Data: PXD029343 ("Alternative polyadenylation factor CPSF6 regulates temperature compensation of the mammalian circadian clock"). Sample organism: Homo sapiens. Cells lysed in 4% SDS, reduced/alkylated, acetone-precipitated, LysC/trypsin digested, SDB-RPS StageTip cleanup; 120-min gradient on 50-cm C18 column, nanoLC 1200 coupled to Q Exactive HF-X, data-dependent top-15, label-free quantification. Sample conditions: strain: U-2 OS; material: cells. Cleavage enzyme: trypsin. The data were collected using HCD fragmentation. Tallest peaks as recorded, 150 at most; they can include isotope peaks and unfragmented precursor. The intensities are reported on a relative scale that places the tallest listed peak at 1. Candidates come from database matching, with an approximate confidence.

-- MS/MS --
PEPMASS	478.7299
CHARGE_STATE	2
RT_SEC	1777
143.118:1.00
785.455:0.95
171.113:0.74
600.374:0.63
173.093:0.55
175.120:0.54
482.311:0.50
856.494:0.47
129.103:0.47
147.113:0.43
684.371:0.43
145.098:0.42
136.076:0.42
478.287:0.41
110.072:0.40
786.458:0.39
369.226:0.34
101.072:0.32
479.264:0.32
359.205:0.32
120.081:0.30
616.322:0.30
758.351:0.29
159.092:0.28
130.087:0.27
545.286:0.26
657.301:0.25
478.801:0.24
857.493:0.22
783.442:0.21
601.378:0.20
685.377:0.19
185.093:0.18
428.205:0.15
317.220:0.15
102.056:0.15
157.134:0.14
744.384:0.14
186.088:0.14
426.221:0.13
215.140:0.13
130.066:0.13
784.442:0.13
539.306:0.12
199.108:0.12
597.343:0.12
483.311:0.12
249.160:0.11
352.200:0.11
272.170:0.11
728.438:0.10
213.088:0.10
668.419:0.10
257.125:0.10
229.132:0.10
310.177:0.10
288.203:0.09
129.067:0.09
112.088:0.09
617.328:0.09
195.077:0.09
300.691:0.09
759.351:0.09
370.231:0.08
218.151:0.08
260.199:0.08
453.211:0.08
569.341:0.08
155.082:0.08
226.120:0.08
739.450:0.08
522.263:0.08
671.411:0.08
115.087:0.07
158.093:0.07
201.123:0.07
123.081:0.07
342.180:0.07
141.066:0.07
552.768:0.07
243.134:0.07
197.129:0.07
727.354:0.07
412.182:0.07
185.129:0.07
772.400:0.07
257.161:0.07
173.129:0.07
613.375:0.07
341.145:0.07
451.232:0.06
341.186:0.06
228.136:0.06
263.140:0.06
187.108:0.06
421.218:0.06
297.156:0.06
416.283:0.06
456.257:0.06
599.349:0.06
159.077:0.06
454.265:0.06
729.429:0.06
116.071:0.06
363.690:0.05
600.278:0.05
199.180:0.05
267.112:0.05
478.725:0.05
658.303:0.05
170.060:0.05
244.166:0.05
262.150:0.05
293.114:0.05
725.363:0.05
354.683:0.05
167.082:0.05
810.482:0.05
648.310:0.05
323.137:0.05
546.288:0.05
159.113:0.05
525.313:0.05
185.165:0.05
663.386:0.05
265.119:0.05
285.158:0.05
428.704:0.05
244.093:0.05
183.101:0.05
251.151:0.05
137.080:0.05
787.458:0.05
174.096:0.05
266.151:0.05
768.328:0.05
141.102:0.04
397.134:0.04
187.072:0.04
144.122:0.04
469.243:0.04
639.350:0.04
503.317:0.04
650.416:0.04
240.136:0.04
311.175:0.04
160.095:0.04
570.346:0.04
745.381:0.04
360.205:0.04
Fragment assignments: 175.120: y1 +R, 262.150: y2 +S, 359.205: y3 +P, 545.286: y4 +W, 616.322: y5 +A, 744.384: y6 +Q, 421.218: y7 2+ +P, 213.088: b2 +DP, 341.145: b3 +Q, 412.182: b4 +A, 158.093: y1-NH3, 342.180: y3-NH3, 727.354: y6-NH3, 363.690: y6-H2O 2+, 195.077: b2-H2O, 323.137: b3-H2O, 185.093: a2, 101.072: Imm-Q, 112.088: Imm-R-NH3, 159.092: Imm-W, 160.095: Imm-W isotope, 360.205: y3 isotope, 546.288: y4 isotope, 617.328: y5 isotope, 745.381: y6 isotope
Match: DPQAWPSR
Probability correct: 90%
Not ruled out: none found
Modifications: none | Error: -6.2 ppm | Share of listed intensity explained: 16% | Bonds covered: 7 of 7 | From protein: Necdin (NDN, Q99608) | Protein's organism: Homo sapiens | Order taken from the database: none